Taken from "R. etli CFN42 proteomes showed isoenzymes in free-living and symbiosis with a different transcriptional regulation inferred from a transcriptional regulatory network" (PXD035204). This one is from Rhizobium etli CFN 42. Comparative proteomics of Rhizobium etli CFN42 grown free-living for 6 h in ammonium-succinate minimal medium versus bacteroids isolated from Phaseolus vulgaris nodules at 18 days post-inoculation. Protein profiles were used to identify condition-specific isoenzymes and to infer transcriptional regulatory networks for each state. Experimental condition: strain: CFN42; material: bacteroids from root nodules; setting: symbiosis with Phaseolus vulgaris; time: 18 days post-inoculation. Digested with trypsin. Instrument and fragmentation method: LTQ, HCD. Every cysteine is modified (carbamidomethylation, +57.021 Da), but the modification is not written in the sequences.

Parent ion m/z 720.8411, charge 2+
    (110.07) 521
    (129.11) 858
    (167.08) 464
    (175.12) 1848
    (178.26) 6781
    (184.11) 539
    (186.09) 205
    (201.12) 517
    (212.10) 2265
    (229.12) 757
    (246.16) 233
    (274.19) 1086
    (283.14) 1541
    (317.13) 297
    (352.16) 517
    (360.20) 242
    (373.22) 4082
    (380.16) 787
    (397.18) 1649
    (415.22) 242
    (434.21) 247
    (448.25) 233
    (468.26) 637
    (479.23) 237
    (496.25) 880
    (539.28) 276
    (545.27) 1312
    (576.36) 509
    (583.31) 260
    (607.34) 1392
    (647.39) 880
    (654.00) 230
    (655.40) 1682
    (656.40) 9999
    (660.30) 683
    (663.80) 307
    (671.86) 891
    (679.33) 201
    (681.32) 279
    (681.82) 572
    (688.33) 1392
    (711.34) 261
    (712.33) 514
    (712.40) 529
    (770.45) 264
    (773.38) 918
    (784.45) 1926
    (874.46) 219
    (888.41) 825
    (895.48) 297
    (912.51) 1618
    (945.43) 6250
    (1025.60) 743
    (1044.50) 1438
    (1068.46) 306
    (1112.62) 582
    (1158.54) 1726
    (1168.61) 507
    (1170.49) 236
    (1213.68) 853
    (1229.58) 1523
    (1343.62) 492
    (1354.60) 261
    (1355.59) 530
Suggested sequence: PNANVGDLDGDPTR - 99%
Chemical formula: C58H93N19O24
Calculated mass: 1439.6641 Da
Explained intensity: 45%
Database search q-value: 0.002
Species: Rhizobium etli
Measured neutral mass: 1439.668 Da
Peak assignments:
    (110.07) 521 ?
    (129.11) 858 ?
    (167.08) 464 ?
    (175.12) 1848 y1
    (178.26) 6781 ?
    (184.11) 539 a2
    (186.09) 205 int. NA
    (201.12) 517 int. DL-CO
    (212.10) 2265 b2
    (229.12) 757 int. DL
    (246.16) 233 ?
    (274.19) 1086 ?
    (283.14) 1541 b3
    (317.13) 297 ?
    (352.16) 517 ?
    (360.20) 242 ?
    (373.22) 4082 y3
    (380.16) 787 b4-NH3
    (397.18) 1649 b4
    (415.22) 242 ?
    (434.21) 247 ?
    (448.25) 233 ?
    (468.26) 637 a5
    (479.23) 237 b5-NH3
    (496.25) 880 b5
    (539.28) 276 ?
    (545.27) 1312 y5
    (576.36) 509 ?
    (583.31) 260 ?
    (607.34) 1392 ?
    (647.39) 880 ?
    (654.00) 230 ?
    (655.40) 1682 ?
    (656.40) 9999 ?
    (660.30) 683 y6
    (663.80) 307 y13-NH3^2
    (671.86) 891 ?
    (679.33) 201 ?
    (681.32) 279 ?
    (681.82) 572 ?
    (688.33) 1392 ?
    (711.34) 261 ?
    (712.33) 514 parent-NH3^2
    (712.40) 529 ?
    (770.45) 264 ?
    (773.38) 918 y7
    (784.45) 1926 ?
    (874.46) 219 ?
    (888.41) 825 y8
    (895.48) 297 ?
    (912.51) 1618 ?
    (945.43) 6250 y9
    (1025.60) 743 ?
    (1044.50) 1438 y10
    (1068.46) 306 b11
    (1112.62) 582 ?
    (1158.54) 1726 y11
    (1168.61) 507 ?
    (1170.49) 236 ?
    (1213.68) 853 ?
    (1229.58) 1523 y12
    (1343.62) 492 y13
    (1354.60) 261 ?
    (1355.59) 530 ?